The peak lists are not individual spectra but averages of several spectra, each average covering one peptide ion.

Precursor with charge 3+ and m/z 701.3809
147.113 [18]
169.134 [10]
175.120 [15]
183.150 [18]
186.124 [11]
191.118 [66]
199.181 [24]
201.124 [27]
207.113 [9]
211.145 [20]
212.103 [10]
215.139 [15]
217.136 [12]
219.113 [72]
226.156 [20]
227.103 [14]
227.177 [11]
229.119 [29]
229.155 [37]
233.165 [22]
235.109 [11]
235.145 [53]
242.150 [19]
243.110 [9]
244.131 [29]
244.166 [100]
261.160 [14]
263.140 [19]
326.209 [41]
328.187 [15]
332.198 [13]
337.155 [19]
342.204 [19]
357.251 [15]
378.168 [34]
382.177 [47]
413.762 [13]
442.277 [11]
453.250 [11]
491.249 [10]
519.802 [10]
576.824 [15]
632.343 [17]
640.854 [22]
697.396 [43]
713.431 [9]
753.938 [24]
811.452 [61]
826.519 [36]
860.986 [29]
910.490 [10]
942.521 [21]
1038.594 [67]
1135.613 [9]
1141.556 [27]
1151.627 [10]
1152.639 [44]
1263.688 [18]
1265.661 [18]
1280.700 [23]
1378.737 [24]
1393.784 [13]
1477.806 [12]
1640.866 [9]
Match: FAYVDILQNPDIRAELPK - 0.99
PTMs: none
Calculated mass: 2101.1208 Da
Explained intensity: 75%
Backbone bonds with an ion: 13 of 17
Protein match: Glutaredoxin 4 (grxD, P0AC69)
Residues the ladder does not order: F1-A2, P10-D11, R13-E15
Peak assignments: 147.11 [y1], 244.17 [y2], 357.25 [y3], 713.43 [y6], 826.52 [y7], 413.76 [y7++], 1038.59 [y9], 519.80 [y9++], 1152.64 [y10], 576.82 [y10++], 1280.70 [y11], 640.85 [y11++], 1393.78 [y12], 697.40 [y12++], 753.94 [y13++], 811.45 [y14++], 860.99 [y15++], 942.52 [y16++], 219.11 [b2], 382.18 [b3], 226.16 [y2-H2O], 1135.61 [y10-NH3], 632.34 [y11-NH3++], 191.12 [a2], 183.15 [internal LP-CO], 199.18 [internal IL-CO], 201.12 [internal DI-CO], 207.11 [internal AY-CO], 211.15 [internal LP], 212.10 [internal NP], 227.18 [internal IL], 229.12 [internal DI], 235.11 [internal AY], 235.15 [internal YV-CO], 242.15 [internal LQ], 243.11 [internal QN], 263.14 [internal YV], 328.19 [internal VDI], 342.20 [internal DIL], 378.17 [internal YVD], 453.25 [internal LQNP], 491.25 [internal YVDI]

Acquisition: Source organism: Escherichia coli. Fragmentation: HCD.